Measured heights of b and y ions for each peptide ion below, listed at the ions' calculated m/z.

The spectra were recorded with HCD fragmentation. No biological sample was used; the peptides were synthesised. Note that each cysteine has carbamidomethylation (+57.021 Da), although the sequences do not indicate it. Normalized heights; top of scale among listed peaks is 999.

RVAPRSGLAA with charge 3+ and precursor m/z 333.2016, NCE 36
<peaks>
	m/z=161.092, height=270, id=y2
	m/z=256.177, height=82, id=b2
	m/z=290.688, height=373, id=b5++
	m/z=327.214, height=396, id=b3
	m/z=334.204, height=197, id=b6++
	m/z=362.714, height=999, id=b7++
	m/z=419.256, height=225, id=b8++
	m/z=424.267, height=65, id=b4
	m/z=724.421, height=245, id=b7
	m/z=837.505, height=117, id=b8
</peaks>

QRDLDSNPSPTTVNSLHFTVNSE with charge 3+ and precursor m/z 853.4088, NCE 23
<peaks>
	m/z=148.060, height=160, id=y1
	m/z=235.092, height=515, id=y2
	m/z=285.167, height=16, id=b2
	m/z=349.135, height=272, id=y3
	m/z=358.172, height=12, id=b6++
	m/z=400.194, height=15, id=b3
	m/z=415.194, height=146, id=b7++
	m/z=448.204, height=62, id=y4
	m/z=463.720, height=162, id=b8++
	m/z=507.236, height=340, id=b9++
	m/z=513.278, height=25, id=b4
	m/z=549.251, height=28, id=y5
	m/z=555.762, height=36, id=b10++
	m/z=606.286, height=57, id=b11++
	m/z=628.305, height=150, id=b5
	m/z=656.810, height=30, id=b12++
	m/z=696.320, height=27, id=y6
	m/z=706.344, height=35, id=b13++
	m/z=715.337, height=75, id=b6
	m/z=763.366, height=44, id=b14++
	m/z=773.381, height=401, id=y14++
	m/z=806.882, height=36, id=b15++
	m/z=829.380, height=999, id=b7
	m/z=833.379, height=102, id=y7
	m/z=863.424, height=13, id=b16++
	m/z=865.423, height=139, id=y16++
	m/z=931.953, height=82, id=b17++
	m/z=946.463, height=43, id=y8
	m/z=1005.487, height=93, id=b18++
	m/z=1013.465, height=799, id=b9
	m/z=1033.495, height=117, id=y9
	m/z=1056.011, height=204, id=b19++
	m/z=1080.016, height=11, id=y20++
	m/z=1105.545, height=299, id=b20++
	m/z=1147.538, height=227, id=y10
	m/z=1162.567, height=271, id=b21++
	m/z=1206.083, height=54, id=b22++
	m/z=1211.565, height=31, id=b11
	m/z=1246.606, height=90, id=y11
	m/z=1347.654, height=64, id=y12
	m/z=1411.681, height=15, id=b13
	m/z=1448.702, height=35, id=y13
	m/z=1545.754, height=375, id=y14
	m/z=1632.786, height=20, id=y15
</peaks>

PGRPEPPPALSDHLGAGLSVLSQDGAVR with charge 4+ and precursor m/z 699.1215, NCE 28
<peaks>
	m/z=175.119, height=107, id=y1
	m/z=274.187, height=39, id=y2
	m/z=311.183, height=30, id=b3
	m/z=317.669, height=87, id=b6++
	m/z=323.169, height=20, id=y6++
	m/z=345.224, height=22, id=y3
	m/z=366.195, height=88, id=b7++
	m/z=366.685, height=79, id=y7++
	m/z=402.246, height=296, id=y4
	m/z=414.722, height=48, id=b8++
	m/z=423.227, height=55, id=y8++
	m/z=450.240, height=44, id=b9++
	m/z=506.782, height=34, id=b10++
	m/z=517.273, height=334, id=y5
	m/z=537.278, height=71, id=b5
	m/z=550.618, height=26, id=b17+++
	m/z=588.313, height=12, id=b18+++
	m/z=617.323, height=39, id=b19+++
	m/z=634.331, height=55, id=b6
	m/z=645.331, height=310, id=y6
	m/z=650.346, height=13, id=b20+++
	m/z=676.341, height=69, id=b13++
	m/z=717.052, height=25, id=b22+++
	m/z=732.363, height=999, id=y7
	m/z=732.883, height=116, id=b14++
	m/z=761.394, height=64, id=b15++
	m/z=796.913, height=156, id=b16++
	m/z=825.423, height=345, id=b17++
	m/z=828.434, height=40, id=y25+++
	m/z=828.436, height=40, id=b8
	m/z=845.448, height=412, id=y8
	m/z=881.965, height=309, id=b18++
	m/z=891.461, height=22, id=y18++
	m/z=899.473, height=36, id=b9
	m/z=899.475, height=36, id=y27+++
	m/z=925.481, height=540, id=b19++
	m/z=944.516, height=53, id=y9
	m/z=948.003, height=17, id=y19++
	m/z=975.016, height=290, id=b20++
	m/z=1012.557, height=28, id=b10
	m/z=1031.548, height=127, id=y10
	m/z=1031.558, height=127, id=b21++
	m/z=1032.048, height=103, id=y21++
	m/z=1075.074, height=21, id=b22++
	m/z=1214.616, height=33, id=b12
	m/z=1351.675, height=15, id=b13
</peaks>